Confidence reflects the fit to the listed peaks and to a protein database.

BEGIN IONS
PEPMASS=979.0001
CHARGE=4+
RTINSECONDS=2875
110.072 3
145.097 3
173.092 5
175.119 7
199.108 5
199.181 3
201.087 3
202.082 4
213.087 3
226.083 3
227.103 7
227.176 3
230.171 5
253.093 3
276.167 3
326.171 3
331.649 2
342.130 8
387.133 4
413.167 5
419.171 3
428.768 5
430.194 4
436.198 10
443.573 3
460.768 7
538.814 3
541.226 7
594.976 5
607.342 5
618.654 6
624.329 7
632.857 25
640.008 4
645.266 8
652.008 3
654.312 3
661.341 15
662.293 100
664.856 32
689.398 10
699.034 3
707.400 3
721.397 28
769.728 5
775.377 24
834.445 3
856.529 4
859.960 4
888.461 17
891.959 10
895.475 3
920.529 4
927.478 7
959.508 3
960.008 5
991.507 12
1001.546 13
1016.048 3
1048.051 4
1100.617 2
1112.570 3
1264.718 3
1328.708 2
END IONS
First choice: [+229.1629]-AM[+15.9949]K[+229.1629]DGVHDIPEDAQLETAENSSVIIIPEC[+57.0215]TR (99%)
Formula: C160[13C]8H276N42[15N]2O58S2; Calculated monoisotopic mass: 3911.9651 Da; Cleavages seen: 19 of 30; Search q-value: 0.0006; Species: Mus musculus; Observed mass: 3911.971 Da
Fragment annotation: 110.072 imm(H); 145.097 int TA-CO; 173.092 int TA; 175.119 y1; 199.108 int PE-CO; 199.181 int II-CO; 201.087 int AE; 202.082 int NS; 227.103 int PE; 227.176 int II; 230.171 tag ion; 253.093 int HD; 276.167 y2; 326.171 int DIP; 331.649 y5++; 342.130 int PED; 387.133 int PEC[+57.0215]; 413.167 int PEDA; 419.171 y3-NH3; 436.198 y3; 443.573 b8+++; 460.768 b4++; 538.814 b6++; 541.226 int PEDAQ; 594.976 b12+++; 607.342 b7++; 618.654 b13+++; 645.266 y5-NH3; 654.312 int PEDAQL; 661.341 b14+++; 662.293 y5; 664.856 b8++; 699.034 b15+++; 721.397 b9++; 775.377 y6; 834.445 b11++; 856.529 b4-CH4SO; 888.461 y7; 891.959 b12++; 920.529 b4; 927.478 b13++; 991.507 b14++; 1001.546 y8; 1048.051 b15++; 1100.617 y9; 1112.570 b16++; 1328.708 b8

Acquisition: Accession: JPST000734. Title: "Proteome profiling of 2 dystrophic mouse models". The biological material was derived from Mus musculus. Sample details: strain: C57BL/6 background; material: tibialis anterior muscle; health: mixed: healthy and Duchenne muscular dystrophy models; multiplexed genotypes: wild type, mdx, mdx52 (3 mice each); fraction: IEF fraction 27. The protease used was trypsin. The measurements used Q Exactive as the mass spectrometer and HCD for fragmentation.